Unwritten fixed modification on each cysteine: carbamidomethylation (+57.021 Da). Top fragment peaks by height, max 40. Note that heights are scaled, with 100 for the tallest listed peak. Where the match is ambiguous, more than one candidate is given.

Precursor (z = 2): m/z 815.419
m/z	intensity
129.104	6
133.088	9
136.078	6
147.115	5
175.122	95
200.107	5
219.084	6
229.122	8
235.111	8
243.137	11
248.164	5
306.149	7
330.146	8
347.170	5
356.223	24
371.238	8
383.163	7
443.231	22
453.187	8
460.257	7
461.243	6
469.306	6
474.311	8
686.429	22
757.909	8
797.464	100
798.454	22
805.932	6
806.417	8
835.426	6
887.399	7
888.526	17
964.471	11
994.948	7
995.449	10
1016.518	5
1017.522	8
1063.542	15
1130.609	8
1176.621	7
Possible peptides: {"DRPDEIVTSVEQNK": "60%"}
Observed mass: 1628.823 Da
Peaks accounted for:
147.115 y1
757.909 y13^2
806.417 p-18^2

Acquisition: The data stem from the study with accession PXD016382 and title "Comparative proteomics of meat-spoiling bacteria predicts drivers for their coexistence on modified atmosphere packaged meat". Experimental condition: material: bacterial cells; medium: meat simulation medium; time: exponential growth phase. Proteins were subjected to digestion with trypsin. Setup: Q Exactive HF-X, HCD.